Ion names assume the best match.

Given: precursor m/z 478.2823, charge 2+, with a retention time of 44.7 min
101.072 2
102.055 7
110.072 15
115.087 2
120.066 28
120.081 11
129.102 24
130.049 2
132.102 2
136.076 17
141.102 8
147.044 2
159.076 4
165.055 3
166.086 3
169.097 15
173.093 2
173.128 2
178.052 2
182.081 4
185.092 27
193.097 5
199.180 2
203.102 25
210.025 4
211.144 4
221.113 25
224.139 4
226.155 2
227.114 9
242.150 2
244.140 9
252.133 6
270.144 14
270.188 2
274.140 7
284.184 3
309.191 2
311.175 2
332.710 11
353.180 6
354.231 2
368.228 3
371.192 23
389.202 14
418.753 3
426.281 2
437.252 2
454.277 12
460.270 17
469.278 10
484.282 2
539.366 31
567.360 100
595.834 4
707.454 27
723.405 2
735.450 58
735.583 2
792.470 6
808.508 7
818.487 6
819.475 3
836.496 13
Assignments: 567.360 (b5+), 735.450 (b7+), 539.366 (a5+), 120.066 (y1+), 707.454 (a7+), 203.102 (y2-H2O+), 221.113 (y2+), 371.192 (y4-H2O+), 169.097 (internal PA), 389.202 (y4+), 270.144 (internal PAT), 836.496 (b8+), 454.277 (b4+), 332.710 (b6++), 469.278 (precursor-H2O++), 227.114 (b2-NH3+), 244.140 (b2+), 141.102 (internal PA-CO), 102.055 (y1-H2O+), 274.140 (y3-H2O+), 808.508 (a8+), 252.133 (internal PAT-H2O), 818.487 (b8-H2O+), 211.144 (internal PL), 284.184 (b5++), 368.228 (b7++), 418.753 (b8++), 819.475 (b8-NH3+), 173.093 (internal AT), 426.281 (a4+), 437.252 (b4-NH3+)
Proposed sequence: SRPLLPATT
Probability: 99%
Also possible: none
Matched intensity: 72% | Backbone bonds with an ion: 6 of 8 | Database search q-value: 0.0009 | From protein: PH and SEC7 domain-containing protein 3 (PSD3, Q9NYI0) | Location: 916-924 | Organism: Homo sapiens | Peptide ends: one end was not made by the enzyme | Order not shown by the fragments: S1-R2, P3-L4

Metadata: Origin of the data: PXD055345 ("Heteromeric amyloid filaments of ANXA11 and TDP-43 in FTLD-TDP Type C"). Derived from Homo sapiens. Conditions of this sample: material: prefrontal cortex, sarkosyl-insoluble filament extract; clinical group: FTLD-TDP type C; extract: sarkosyl-insoluble, chymotrypsin digest; fraction: 3. The protein sample was treated with chymotrypsin for digestion. Which instrument and fragmentation? Q Exactive Plus and HCD.